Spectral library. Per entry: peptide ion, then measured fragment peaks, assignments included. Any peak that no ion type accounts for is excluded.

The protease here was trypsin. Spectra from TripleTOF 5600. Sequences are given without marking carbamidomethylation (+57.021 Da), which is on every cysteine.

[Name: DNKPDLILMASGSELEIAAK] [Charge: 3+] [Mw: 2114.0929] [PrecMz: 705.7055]
Peak m/z	I(rel)	ion
104.05	1440	imm. M
129.10	894	y1-H2O
147.11	708	y1
213.09	882	internal-PD
215.14	474	internal-EL-CO
217.14	654	internal-LM-CO
218.15	1530	y2
243.13	978	internal-EL
245.13	656	internal-LM
256.09	485	internal-GSE-H2O
274.10	428	internal-GSE
289.19	2710	y3
314.17	495	internal-EIA
326.17	2410	internal-PDL
340.16	429	b3-H2O
358.17	908	b3
402.27	2778	y4
439.26	1917	internal-PDLI
454.27	591	internal-KPDL
455.26	1816	b8 2+
459.21	501	internal-SELE
529.28	466	y11-H2O 2+
531.31	2191	y5
552.34	1226	internal-PDLIL
570.25	637	b5
644.40	3066	y6
666.31	542	b6-NH3
683.34	4160	b6
755.43	449	y7-H2O
768.43	583	a7
773.44	2186	y7
778.41	738	b7-H2O
779.40	1198	b7-NH3
796.42	8857	b7
857.42	1038	b16 2+
860.47	3726	y8
881.51	784	a8
891.49	991	b8-H2O
899.48	622	y9-H2O
909.50	8774	b8
917.49	8960	y9
986.52	1312	y10-H2O
1004.53	10000	y10
1040.54	2164	b9
1057.55	1385	y11-H2O
1075.56	6094	y11
1083.59	512	a10
1111.58	1037	b10
1188.60	731	y12-H2O
1198.62	1007	b11
1206.60	2366	y12
1237.63	566	b12-H2O
1453.69	479	b14-H2O
1471.72	636	b14
1584.79	499	b15
1826.93	529	b17
1897.95	630	b18
2115.11	1852	precursor
Posterior probability: 99%

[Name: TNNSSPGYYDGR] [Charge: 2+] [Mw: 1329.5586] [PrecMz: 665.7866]
Peak m/z	I(rel)	ion
136.07	222	imm. Y
155.08	409	internal-PG
158.09	259	y1-NH3
198.08	259	b2-H2O
199.07	259	b2-NH3
202.08	150	internal-NS
216.10	1368	b2
232.14	1509	y2
312.13	296	b3-H2O
313.11	407	b3-NH3
330.14	409	b3
347.17	296	y3
399.16	296	b4-H2O
400.15	370	b4-NH3
417.18	481	b4
486.19	492	b5-H2O
493.20	298	y4-NH3
504.21	592	b5
510.23	1110	y4
656.78	110	precursor-H2O 2+
730.31	1011	y6
803.33	148	b8-H2O
810.33	372	y7-NH3
827.36	10000	y7
896.38	111	y8-H2O
914.40	2893	y8
983.42	148	y9-H2O
1001.43	1912	y9
1098.45	483	y10-NH3
1099.42	148	b10
1115.48	2208	y10
1330.56	4719	precursor
Posterior probability: 99%

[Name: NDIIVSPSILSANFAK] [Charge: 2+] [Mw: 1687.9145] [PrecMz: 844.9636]
Peak m/z	I(rel)	ion
202.08	318	a2
213.05	173	b2-NH3
229.12	204	internal-DI
230.08	2228	b2
315.17	964	a3
325.15	405	b3-H2O
326.14	405	b3-NH3
343.16	9043	b3
365.22	378	y3
438.23	318	b4-H2O
439.22	491	b4-NH3
456.24	4421	b4
479.26	941	y4
527.32	460	a5
555.31	3054	b5
624.33	739	b6-H2O
625.33	238	b6-NH3
637.33	1743	y6
642.34	2139	b6
750.41	1415	y7
809.40	348	b8-NH3
836.45	378	precursor-NH3 2+
950.54	350	y9
1030.57	202	y10-NH3
1047.58	8193	y10
1116.61	260	y11-H2O
1134.61	10000	y11
1233.68	8657	y12
1346.77	5327	y13
1471.78	179	b14
1688.92	9072	precursor
Posterior probability: 99%